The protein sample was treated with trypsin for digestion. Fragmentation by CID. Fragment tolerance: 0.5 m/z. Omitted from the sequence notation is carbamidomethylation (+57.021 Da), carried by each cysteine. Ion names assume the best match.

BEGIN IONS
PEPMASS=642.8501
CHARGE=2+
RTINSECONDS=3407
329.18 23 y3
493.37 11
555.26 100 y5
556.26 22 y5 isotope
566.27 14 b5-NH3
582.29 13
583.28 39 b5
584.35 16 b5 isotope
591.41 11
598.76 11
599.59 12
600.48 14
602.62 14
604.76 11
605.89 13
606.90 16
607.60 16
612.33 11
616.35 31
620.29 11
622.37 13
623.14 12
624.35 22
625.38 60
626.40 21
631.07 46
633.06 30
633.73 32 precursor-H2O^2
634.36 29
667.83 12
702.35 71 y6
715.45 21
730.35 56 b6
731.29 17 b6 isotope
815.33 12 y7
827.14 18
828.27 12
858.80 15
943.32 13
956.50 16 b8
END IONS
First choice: VLQELFPEPGR (firm)
Explained intensity: 45%; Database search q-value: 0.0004; Precursor neutral mass: 1283.686 Da